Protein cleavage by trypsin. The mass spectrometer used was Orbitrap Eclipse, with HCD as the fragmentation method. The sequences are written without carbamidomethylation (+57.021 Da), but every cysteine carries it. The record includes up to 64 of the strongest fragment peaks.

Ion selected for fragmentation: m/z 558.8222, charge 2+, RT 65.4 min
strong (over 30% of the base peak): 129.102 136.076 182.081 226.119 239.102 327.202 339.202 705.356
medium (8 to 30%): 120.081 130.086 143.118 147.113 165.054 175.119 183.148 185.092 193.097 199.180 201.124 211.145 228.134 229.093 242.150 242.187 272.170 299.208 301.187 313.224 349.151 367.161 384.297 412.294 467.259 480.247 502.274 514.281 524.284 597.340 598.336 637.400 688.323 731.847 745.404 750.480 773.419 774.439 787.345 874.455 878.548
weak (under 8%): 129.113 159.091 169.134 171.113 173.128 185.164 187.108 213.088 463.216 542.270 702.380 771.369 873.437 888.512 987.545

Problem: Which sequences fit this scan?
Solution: IKAVPQLQGY [99%]

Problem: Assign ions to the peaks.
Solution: y1 182.081, y2 239.102, y3 367.161, y4 480.247, y6 705.356, y9^2 502.274, b2 242.187, b3 313.224, b4 412.294, b6 637.400, b7 750.480, b8 878.548, y3-18 349.151, y4-17 463.216, y6-17 688.323, a4 384.297, internal KAV 299.208, internal PQL 339.202, internal PQLQ 467.259, internal PQLQG 524.284, imm Y 136.076

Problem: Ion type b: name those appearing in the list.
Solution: b2, b3, b4, b6, b7 and b8.

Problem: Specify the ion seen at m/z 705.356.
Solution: m/z 705.356 is due to y6, that is, the last 6 residues (PQLQGY), charge 1+.

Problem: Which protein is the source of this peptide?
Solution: 60S ribosomal protein L6 (I79_004246, G3H278), residues 201 to 210 (other genes whose proteins hold it: 8).

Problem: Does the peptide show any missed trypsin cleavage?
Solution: 1, located after K2.